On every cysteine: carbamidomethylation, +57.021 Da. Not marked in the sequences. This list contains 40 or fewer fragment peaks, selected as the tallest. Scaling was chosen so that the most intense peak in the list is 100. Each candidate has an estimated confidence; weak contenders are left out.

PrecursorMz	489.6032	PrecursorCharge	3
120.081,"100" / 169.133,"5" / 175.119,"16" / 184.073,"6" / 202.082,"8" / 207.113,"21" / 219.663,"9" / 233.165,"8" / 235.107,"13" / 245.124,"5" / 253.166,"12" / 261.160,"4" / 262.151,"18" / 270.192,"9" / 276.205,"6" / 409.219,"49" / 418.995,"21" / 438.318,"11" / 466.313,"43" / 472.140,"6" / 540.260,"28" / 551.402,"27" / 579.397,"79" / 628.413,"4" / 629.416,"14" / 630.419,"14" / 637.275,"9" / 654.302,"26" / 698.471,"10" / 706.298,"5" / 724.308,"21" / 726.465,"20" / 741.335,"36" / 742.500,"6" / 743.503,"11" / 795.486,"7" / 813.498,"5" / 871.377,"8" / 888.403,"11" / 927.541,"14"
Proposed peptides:
  IRPVLFSNMFSR, 99%
Theoretical neutral mass: 1465.7864 Da
Cleavages seen: 9 of 11
Neutral mass: 1465.788 Da
Explained peaks: 120.08 [Imm-F] | 175.12 [y(1)] | 184.07 [int. SN-18] | 202.08 [int. SN] | 207.11 [int. FS-28] | 233.17 [int. LF-28] | 235.11 [int. FS] | 245.12 [y(2)-17] | 253.17 [b(2)-17] | 261.16 [int. LF] | 262.15 [y(2)] | 270.19 [b(2)] | 409.22 [y(3)] | 438.32 [a(4)] | 466.31 [b(4)] | 540.26 [y(4)] | 551.40 [a(5)] | 579.40 [b(5)] | 637.28 [y(5)-17] | 654.30 [y(5)] | 698.47 [a(6)] | 724.31 [y(6)-17] | 726.47 [b(6)] | 741.34 [y(6)] | 795.49 [b(7)-18] | 813.50 [b(7)] | 871.38 [y(7)-17] | 888.40 [y(7)] | 927.54 [b(8)]

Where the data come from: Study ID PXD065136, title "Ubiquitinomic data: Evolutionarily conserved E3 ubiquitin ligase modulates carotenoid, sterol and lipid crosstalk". The sample is from Phaffia rhodozyma. Recorded for this sample: strain: CBS 6938; genotype: wild type; material: cells; time: 12 h culture; extract: K-ε-GG ubiquitin remnant peptide enrichment. Proteolysis: trypsin. These are HCD spectra acquired on Q Exactive HF-X.